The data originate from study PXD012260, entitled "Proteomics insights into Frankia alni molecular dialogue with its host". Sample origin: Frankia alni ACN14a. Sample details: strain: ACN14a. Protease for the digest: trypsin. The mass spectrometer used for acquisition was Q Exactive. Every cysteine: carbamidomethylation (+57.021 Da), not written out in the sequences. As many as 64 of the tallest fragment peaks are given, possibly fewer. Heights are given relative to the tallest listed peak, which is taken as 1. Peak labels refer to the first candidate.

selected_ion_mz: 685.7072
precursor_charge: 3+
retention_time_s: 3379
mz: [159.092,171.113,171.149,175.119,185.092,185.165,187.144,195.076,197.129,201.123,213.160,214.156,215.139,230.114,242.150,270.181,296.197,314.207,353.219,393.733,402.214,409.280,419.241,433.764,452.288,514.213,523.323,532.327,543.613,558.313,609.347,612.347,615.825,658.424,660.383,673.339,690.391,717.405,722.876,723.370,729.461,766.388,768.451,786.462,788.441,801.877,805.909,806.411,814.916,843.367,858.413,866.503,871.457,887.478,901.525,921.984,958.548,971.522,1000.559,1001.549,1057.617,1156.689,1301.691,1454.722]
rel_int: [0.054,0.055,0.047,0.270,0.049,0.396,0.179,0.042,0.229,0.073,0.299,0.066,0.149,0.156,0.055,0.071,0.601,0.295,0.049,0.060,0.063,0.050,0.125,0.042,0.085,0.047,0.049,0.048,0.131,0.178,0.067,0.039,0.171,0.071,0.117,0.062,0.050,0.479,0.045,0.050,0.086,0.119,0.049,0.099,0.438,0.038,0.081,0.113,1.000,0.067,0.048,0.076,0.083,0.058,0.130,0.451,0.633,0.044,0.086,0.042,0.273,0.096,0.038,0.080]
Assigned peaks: AV internal 171.11; y1 175.12; PS internal 185.09; a2 185.17; TL-CO internal 187.14; TL-H2O internal 197.13; VT internal 201.12; b2 213.16; TL internal 215.14; b3-H2O 296.20; b3 314.21; y7++ 393.73; b4-H2O 409.28; PSVDD internal 514.21; y10++ 558.31; y11++ 615.83; y12++ 673.34; y13++ 722.88; y14++ 766.39; y7-H2O 768.45; y7 786.46; y15-H2O++ 805.91; y15-H2O++ iso1 806.41; y15++ 814.92; y16++ 871.46; y17++ 921.98; y18++ 971.52
Best match: IVTLPSVDDLTDAVGRIDR (firm, 99%)
Modified residues: none
Precursor mass error: -0.5 ppm
Explained intensity: 56%
Bonds covered: 11 of 18
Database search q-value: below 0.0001
From protein: alanine transaminase (FRAAL0078, Q0RUH9)
Location: 378-396
Taxon: Frankia alni
Neutral mass: 2054.100 Da
Residues the ladder does not order: L10-D12, A13-D18